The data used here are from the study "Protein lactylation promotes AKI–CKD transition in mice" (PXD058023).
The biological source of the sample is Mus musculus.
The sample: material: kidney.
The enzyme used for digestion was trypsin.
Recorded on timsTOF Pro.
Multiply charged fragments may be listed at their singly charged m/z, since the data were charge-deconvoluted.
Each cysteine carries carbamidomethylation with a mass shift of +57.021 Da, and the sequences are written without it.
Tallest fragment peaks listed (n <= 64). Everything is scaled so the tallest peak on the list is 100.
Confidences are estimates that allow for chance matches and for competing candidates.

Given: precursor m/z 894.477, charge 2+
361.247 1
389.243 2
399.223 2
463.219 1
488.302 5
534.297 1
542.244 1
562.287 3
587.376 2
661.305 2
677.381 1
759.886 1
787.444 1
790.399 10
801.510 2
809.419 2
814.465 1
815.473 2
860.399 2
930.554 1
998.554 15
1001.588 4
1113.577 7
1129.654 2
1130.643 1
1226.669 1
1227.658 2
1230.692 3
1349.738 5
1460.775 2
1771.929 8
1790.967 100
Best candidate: VAVEYLDPSPEVQK[hydroxyisobutyryl]K [more likely than not, 70%] or VAVEYLDPSPEVQKK[hydroxyisobutyryl] [less likely, 20%]
Localization is not certain.
Protein match: Mitotic checkpoint protein BUB3 (Bub3, Q9WVA3); Taxon: Mus musculus
Ion assignments for the leading candidate: 361.247: y2, 399.223: b4, 463.219: internal-AVEY, 562.287: b5, 759.886: y12^2+, 790.399: b7, 809.419: y13^2+, 814.465: y6, 998.554: y8, 1113.577: y9, 1226.669: y10